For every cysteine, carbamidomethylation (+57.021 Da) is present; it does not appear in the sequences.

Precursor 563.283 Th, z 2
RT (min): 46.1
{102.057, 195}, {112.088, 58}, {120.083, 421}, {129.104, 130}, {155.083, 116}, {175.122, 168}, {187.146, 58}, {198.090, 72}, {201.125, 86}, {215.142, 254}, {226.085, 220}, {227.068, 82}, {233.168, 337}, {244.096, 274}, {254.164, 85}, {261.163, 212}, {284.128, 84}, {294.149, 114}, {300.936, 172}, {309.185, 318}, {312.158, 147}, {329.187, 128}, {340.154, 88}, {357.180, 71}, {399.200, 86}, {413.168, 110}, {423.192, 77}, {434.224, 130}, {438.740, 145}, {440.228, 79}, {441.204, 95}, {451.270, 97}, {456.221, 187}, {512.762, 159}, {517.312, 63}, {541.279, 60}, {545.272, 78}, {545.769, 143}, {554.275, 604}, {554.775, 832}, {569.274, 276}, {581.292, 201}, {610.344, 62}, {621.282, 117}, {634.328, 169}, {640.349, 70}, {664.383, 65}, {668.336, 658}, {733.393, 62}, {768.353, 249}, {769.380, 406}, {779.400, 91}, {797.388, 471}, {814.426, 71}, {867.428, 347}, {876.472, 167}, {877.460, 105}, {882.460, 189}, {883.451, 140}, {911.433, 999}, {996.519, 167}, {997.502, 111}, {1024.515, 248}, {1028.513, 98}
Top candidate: QDLTSFMQR
Match probability: 90%
Runners-up: none
Formula: C47H76N14O16S; Explained intensity: 40%; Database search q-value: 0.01; Protein: Xaa-Pro peptidase family protein (RAK27_06800, A0AAW9K7V1); Organism: Carnobacterium maltaromaticum; Neutral mass: 1124.551 Da; Order taken from the database: M7-Q8
What each peak is:
{102.057, 195} = ?, {112.088, 58} = Imm-R-NH3, {120.083, 421} = Imm-F, {129.104, 130} = ?, {155.083, 116} = ?, {175.122, 168} = y1, {187.146, 58} = ?, {198.090, 72} = ?, {201.125, 86} = ?, {215.142, 254} = ?, {226.085, 220} = b2-H2O, {227.068, 82} = b2-NH3, {233.168, 337} = ?, {244.096, 274} = b2, {254.164, 85} = ?, {261.163, 212} = ?, {284.128, 84} = ?, {294.149, 114} = ?, {300.936, 172} = ?, {309.185, 318} = ?, {312.158, 147} = ?, {329.187, 128} = a3, {340.154, 88} = b3-NH3, {357.180, 71} = b3, {399.200, 86} = ?, {413.168, 110} = ?, {423.192, 77} = ?, {434.224, 130} = y3, {438.740, 145} = ?, {440.228, 79} = b4-H2O, {441.204, 95} = b4-NH3, {451.270, 97} = ?, {456.221, 187} = ?, {512.762, 159} = ?, {517.312, 63} = ?, {541.279, 60} = ?, {545.272, 78} = b5, {545.769, 143} = ?, {554.275, 604} = prec-H2O++, {554.775, 832} = prec-NH3++, {569.274, 276} = ?, {581.292, 201} = y4, {610.344, 62} = ?, {621.282, 117} = ?, {634.328, 169} = ?, {640.349, 70} = ?, {664.383, 65} = ?, {668.336, 658} = y5, {733.393, 62} = ?, {768.353, 249} = ?, {769.380, 406} = y6, {779.400, 91} = ?, {797.388, 471} = ?, {814.426, 71} = ?, {867.428, 347} = ?, {876.472, 167} = ?, {877.460, 105} = ?, {882.460, 189} = y7, {883.451, 140} = ?, {911.433, 999} = ?, {996.519, 167} = ?, {997.502, 111} = y8, {1024.515, 248} = ?, {1028.513, 98} = ?

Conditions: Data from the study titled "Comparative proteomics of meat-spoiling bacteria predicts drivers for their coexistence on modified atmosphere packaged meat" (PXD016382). Experimental condition: material: bacterial cells; medium: meat simulation medium; time: exponential growth phase. Digested with trypsin. How were the spectra acquired? On Q Exactive HF-X, using HCD.